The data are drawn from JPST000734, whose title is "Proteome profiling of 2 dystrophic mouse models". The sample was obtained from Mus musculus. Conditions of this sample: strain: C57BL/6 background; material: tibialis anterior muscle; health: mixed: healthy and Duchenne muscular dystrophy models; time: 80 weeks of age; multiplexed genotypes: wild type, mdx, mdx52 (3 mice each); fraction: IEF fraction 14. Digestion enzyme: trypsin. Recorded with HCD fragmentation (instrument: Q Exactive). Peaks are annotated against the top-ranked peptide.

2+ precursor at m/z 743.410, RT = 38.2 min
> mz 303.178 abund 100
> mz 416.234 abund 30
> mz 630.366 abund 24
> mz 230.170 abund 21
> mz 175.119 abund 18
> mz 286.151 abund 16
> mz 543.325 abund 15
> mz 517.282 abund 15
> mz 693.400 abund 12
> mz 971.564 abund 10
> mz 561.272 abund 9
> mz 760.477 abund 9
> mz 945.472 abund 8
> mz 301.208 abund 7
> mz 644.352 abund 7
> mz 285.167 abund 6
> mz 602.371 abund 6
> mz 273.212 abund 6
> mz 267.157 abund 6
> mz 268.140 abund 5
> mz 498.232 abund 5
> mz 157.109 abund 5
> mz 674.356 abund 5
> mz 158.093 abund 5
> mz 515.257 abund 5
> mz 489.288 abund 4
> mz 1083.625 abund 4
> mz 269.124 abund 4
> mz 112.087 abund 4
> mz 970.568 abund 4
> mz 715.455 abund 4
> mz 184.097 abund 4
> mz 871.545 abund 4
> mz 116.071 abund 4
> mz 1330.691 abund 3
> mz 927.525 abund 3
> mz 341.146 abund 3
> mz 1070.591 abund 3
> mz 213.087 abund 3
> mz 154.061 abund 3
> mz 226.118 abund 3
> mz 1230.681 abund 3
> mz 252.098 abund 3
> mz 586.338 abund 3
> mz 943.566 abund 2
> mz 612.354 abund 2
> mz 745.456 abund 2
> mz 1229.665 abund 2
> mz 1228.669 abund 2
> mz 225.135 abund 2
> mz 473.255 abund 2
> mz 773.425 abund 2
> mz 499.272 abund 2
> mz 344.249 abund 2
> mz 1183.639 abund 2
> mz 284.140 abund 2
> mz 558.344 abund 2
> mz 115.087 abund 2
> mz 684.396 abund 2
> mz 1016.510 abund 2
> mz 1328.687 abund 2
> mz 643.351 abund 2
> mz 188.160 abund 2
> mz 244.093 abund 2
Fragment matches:
mz,ion
112.087,immonium R-NH3
157.109,y1-H2O
158.093,y1-NH3
175.119,y1
213.087,internal PD
230.170,intact tag
244.093,internal DQ
273.212,a1
285.167,y2-H2O
286.151,y2-NH3
301.208,b1
303.178,y2
341.146,internal PDQ
416.234,b2
489.288,a3
498.232,y4-NH3
499.272,b3-H2O
515.257,y4
517.282,b3
602.371,a4
612.354,b4-H2O
630.366,b4
943.566,a6
971.564,b6
1070.591,y8
1183.639,b8
Leading candidate: (+229.16)-ADTLLK(+100.02)PDQR
Reliability: leaning